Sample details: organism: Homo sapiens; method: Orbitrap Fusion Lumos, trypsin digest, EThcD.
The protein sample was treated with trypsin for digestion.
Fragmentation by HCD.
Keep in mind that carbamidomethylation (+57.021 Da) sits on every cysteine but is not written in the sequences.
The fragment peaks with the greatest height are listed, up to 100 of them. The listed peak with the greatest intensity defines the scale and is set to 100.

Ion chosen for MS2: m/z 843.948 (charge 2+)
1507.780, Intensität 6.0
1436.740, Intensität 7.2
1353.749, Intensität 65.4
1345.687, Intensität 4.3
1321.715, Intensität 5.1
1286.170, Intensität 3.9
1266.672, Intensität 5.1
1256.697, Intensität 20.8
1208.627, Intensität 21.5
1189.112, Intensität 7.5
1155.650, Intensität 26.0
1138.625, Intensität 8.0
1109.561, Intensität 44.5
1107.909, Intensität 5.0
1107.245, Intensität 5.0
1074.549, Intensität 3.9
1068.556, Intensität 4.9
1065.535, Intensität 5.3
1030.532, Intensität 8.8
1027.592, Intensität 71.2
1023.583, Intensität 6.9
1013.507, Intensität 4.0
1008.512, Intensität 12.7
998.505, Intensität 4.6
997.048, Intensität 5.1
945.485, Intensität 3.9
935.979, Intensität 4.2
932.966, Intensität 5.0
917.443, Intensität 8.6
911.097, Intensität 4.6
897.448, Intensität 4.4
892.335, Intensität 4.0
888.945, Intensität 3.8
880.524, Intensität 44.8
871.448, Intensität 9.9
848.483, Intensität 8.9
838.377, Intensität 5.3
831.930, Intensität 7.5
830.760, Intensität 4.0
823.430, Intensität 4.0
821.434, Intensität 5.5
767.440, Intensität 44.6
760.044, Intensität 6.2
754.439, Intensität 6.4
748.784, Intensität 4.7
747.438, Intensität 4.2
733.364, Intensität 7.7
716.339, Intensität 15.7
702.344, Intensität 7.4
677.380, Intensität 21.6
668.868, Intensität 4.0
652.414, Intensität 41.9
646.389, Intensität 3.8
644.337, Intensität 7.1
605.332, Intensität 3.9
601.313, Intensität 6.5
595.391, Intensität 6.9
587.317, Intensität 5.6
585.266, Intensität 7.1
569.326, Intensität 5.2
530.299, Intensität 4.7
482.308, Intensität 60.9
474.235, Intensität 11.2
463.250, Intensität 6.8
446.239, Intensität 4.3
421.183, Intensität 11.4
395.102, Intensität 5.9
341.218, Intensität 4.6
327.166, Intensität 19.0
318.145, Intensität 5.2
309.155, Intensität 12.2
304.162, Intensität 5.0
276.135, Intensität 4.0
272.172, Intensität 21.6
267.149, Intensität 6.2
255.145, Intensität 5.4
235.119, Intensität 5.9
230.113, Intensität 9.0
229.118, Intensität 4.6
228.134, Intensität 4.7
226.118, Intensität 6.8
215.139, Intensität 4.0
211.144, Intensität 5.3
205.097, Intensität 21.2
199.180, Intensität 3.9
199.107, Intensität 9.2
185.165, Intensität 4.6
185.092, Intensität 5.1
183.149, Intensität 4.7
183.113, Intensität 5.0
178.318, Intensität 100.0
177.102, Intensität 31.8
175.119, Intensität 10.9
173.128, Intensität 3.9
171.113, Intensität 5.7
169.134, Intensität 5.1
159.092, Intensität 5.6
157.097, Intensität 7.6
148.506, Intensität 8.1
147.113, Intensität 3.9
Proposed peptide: GFEPTQFLDGLPLPR
ID confidence: very strong
Chemical formula: C79H119N19O22
Bonds covered: 12 of 14
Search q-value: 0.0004
Identified fragments: 1027.592 -> y9, 1353.749 -> y12, 482.308 -> y4, 880.524 -> y8, 767.440 -> y7, 652.414 -> y6, 177.102 -> a2, 1155.650 -> y10, 677.380 -> y12(2+), 272.172 -> y2, 205.097 -> b2, 1256.697 -> y11, 327.166 -> PTQ internal, 309.155 -> PTQ-H2O internal, 474.235 -> PTQF internal, 175.119 -> y1, 199.107 -> PT internal, 230.113 -> TQ internal, 1138.625 -> y10-NH3, 702.344 -> PTQFLD internal, 595.391 -> y5, 171.113 -> GL internal, 587.317 -> PTQFL internal, 255.145 -> y2-NH3, 211.144 -> LP internal, 569.326 -> y10-H2O(2+), 183.149 -> LP-CO internal, 229.118 -> LD internal, 668.868 -> y12-NH3(2+), 276.135 -> QF internal